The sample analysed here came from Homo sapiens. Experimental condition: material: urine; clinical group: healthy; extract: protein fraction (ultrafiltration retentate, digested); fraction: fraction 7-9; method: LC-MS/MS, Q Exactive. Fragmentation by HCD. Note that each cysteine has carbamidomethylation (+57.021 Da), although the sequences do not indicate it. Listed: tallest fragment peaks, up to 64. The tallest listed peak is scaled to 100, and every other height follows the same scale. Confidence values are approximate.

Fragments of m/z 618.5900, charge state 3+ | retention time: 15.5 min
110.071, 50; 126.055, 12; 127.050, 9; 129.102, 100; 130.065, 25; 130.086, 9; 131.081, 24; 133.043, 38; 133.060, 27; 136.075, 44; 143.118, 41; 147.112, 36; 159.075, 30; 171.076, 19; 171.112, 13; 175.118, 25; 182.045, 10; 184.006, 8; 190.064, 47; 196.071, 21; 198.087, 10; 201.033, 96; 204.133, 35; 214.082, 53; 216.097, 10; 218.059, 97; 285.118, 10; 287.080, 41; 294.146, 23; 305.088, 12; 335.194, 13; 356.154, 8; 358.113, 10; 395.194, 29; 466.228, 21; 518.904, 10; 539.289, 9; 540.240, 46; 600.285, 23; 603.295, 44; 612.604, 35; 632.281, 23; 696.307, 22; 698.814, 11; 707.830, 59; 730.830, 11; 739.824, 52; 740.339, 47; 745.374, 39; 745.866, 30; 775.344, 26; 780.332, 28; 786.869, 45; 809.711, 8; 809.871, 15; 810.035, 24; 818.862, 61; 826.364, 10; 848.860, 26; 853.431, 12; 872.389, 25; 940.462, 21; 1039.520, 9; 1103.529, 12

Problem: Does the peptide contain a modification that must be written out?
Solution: Yes. Modification entry: oxidation on M16.

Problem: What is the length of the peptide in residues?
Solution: Residues: 17.

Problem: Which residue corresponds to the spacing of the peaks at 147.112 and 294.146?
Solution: Subtraction gives 147.034, which matches the residue mass of methionine (M) with oxidation (147.035).

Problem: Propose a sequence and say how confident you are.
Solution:
- GCSASGACYSLHHATM(ox)K, 90%

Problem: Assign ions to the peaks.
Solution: 129.102 -> y1-H2O, 218.059 -> b2, 818.862 -> y15 2+, 707.830 -> y13-CH4SO 2+, 739.824 -> y13 2+, 110.071 -> imm H, 740.339 -> y6, 190.064 -> a2, 136.075 -> imm Y, 603.295 -> y5, 287.080 -> b3-H2O, 133.043 -> imm C(cam), 147.112 -> y1, 159.075 -> int SA, 395.194 -> y3, 775.344 -> y14 2+, 131.081 -> int SA-CO, 600.285 -> y10-CH4SO 2+, 294.146 -> y2, 632.281 -> y10 2+, 696.307 -> y12 2+, 466.228 -> y4, 940.462 -> y8, 305.088 -> b3, 1103.529 -> y9, 853.431 -> y7, 730.830 -> y13-H2O 2+, 216.097 -> int ASG, 198.087 -> int ASG-H2O, 358.113 -> b4-H2O, 539.289 -> y5-CH4SO, 130.086 -> y1-NH3, 1039.520 -> y9-CH4SO